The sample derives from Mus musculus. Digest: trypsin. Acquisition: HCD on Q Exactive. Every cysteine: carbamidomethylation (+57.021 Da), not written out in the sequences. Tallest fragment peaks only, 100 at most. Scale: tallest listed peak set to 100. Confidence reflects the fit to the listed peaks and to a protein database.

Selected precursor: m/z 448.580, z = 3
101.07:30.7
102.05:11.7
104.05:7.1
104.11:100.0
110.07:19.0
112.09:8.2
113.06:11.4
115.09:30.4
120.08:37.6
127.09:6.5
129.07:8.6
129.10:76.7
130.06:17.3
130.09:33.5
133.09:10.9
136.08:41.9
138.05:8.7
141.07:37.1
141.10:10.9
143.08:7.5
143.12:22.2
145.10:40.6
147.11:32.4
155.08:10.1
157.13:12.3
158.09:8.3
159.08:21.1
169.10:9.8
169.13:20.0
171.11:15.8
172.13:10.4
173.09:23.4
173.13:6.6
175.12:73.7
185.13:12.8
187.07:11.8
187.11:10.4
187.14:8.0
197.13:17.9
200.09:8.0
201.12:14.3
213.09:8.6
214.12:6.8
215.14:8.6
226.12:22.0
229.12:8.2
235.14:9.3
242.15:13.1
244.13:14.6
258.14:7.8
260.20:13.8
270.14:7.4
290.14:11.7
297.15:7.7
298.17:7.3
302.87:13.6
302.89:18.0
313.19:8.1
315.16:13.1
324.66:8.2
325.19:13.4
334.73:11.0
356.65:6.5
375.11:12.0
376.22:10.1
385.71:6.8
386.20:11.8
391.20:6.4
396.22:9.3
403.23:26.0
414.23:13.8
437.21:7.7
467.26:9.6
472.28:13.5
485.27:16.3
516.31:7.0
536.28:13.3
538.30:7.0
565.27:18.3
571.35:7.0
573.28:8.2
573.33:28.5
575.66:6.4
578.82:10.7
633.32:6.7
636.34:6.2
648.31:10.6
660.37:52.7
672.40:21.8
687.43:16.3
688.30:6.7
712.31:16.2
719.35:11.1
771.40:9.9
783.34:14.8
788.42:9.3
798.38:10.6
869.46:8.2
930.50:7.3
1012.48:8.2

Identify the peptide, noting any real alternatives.
TAAAVAAQSGILDR, 99%

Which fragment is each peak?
[(175.12, "y1"), (660.37, "y6"), (145.10, "a2"), (101.07, "Imm-Q"), (573.33, "y5"), (403.23, "y3"), (173.09, "b2"), (226.12, "b3-18"), (485.27, "b6"), (244.13, "b3"), (414.23, "b5"), (242.15, "AAV internal"), (315.16, "b4"), (386.20, "y3-17"), (290.14, "y2"), (155.08, "b2-18"), (771.40, "b9"), (467.26, "b6-18"), (788.42, "y7"), (396.22, "b5-18"), (158.09, "y1-17"), (112.09, "Imm-R-17"), (313.19, "AAAV internal"), (258.14, "SGI internal"), (297.15, "b4-18"), (930.50, "y9"), (516.31, "y4"), (538.30, "b7-18"), (214.12, "AAA internal"), (385.71, "y7-18^2")]